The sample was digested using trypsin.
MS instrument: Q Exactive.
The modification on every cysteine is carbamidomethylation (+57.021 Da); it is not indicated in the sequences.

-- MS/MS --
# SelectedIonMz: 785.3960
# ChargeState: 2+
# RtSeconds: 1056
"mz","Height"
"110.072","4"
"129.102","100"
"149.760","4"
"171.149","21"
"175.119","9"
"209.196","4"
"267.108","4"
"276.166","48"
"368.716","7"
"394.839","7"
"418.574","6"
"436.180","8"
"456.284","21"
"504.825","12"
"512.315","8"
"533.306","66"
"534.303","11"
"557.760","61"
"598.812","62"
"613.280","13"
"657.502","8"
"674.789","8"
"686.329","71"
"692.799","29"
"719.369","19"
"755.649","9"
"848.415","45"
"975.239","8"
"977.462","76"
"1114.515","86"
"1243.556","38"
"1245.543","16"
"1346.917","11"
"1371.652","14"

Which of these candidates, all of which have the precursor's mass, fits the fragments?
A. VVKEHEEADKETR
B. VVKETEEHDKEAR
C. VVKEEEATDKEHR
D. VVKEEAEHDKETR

A - VVKEHEEADKETR. Matched ions (b and y): 12 for A, 7 for B, 7 for C and 9 for D.

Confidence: 0.99
Peak annotations: 110.072: immonium H, 171.149: a2+, 175.119: y1+, 267.108: EH internal, 276.166: y2+, 456.284: b4+, 533.306: y4+, 557.760: y9++, 613.280: y10-H2O++, 686.329: y11++, 719.369: y6+, 848.415: y7+, 977.462: y8+, 1114.515: y9+, 1243.556: y10+, 1371.652: y11+